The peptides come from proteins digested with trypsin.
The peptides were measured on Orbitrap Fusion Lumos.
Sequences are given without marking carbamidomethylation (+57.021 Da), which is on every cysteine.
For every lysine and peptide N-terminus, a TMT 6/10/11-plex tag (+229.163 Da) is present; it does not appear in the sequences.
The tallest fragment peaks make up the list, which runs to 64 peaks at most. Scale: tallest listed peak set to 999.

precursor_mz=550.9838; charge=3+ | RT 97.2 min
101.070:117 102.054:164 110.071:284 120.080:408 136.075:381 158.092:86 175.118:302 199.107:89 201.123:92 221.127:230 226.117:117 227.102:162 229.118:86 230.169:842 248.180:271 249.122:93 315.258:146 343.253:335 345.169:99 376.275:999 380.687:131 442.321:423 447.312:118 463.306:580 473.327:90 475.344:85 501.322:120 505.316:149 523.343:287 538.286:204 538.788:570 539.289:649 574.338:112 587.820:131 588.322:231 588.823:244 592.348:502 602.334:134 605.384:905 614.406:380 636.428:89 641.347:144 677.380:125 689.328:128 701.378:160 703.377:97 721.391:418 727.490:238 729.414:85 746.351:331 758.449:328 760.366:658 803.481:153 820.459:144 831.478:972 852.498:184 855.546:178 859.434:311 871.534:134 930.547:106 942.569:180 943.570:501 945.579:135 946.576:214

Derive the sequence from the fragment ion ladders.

The precursor ion at m/z 550.9838 carries charge 3+, so its neutral mass is 1649.930 Da.

Take water plus a proton (19.018) as the start and read the y series from the C-terminus:
y1 376.275: +357.257 = K(+229.16)
y2 463.306: +87.031 = S
y3 592.348: +129.042 = E
y4 721.391: +129.043 = E
y5 820.459: +99.068 = V
Last y ion to MH+: 830.48 = a gap, not read here

Stepping through the b ions from the N-terminus, beginning from a proton (1.007):
b1 343.253: +342.246 = L/I with the terminal +229.16
b2 442.321: +99.068 = V
b3 605.384: +163.063 = Y
b5 831.478: +226.094 = a gap consistent with E + P
b6 930.547: +99.069 = V

Combined: LVY[226.094]VEESK. These steps give only the mass of each gap. Read L as L or I.

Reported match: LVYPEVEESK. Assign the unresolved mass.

PE accounts for the 226.094 gap (calc. 226.095).
Total: 1649.928 Da calculated, 1649.930 Da from the precursor.

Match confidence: 99%
Peak identities: 102.054: immonium E; 136.075: immonium Y; 230.169: intact tag; 315.258: a1; 343.253: b1; 376.275: y1; 442.321: b2; 463.306: y2; 574.338: y3-18; 592.348: y3; 605.384: b3; 703.377: y4-18; 721.391: y4; 803.481: a5; 820.459: y5; 831.478: b5; 930.547: b6